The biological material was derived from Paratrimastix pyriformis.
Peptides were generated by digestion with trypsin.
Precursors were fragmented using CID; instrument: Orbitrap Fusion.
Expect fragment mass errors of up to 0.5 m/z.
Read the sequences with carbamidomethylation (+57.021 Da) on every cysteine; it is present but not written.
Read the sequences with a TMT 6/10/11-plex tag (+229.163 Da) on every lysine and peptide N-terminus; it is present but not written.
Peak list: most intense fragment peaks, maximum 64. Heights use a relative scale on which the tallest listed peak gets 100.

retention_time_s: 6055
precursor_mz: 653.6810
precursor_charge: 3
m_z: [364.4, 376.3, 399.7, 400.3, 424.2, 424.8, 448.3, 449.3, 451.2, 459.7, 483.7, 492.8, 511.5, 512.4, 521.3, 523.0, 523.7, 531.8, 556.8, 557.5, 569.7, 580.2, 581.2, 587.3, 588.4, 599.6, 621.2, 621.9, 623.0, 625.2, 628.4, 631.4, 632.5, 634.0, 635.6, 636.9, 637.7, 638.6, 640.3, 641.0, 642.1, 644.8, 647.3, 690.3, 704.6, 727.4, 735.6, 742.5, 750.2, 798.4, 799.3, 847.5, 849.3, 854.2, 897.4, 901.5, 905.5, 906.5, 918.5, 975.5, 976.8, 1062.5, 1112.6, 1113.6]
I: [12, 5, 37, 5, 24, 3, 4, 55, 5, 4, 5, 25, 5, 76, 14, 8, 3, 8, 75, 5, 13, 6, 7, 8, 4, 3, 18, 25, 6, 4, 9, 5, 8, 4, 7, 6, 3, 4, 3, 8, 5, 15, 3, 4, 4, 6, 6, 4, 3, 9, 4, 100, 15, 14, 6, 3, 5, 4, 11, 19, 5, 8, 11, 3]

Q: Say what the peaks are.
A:
364.4  b5++
399.7  b6++
424.2  y7++
449.3  b7++
451.2  y3
459.7  y8++
492.8  b8++
512.4  b9-H2O++
521.3  b9++
523.0  y10-H2O++
531.8  y10++
556.8  b10++
580.2  y4
628.4  b4
727.4  b5
798.4  b6
799.3  b6 iso1
847.5  y7
918.5  y8
975.5  y9
1062.5  y10
1112.6  b10
1113.6  b10 iso1

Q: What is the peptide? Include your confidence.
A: APVMVAVSGAPVAEM[Oxidation]ER (prob. 99%)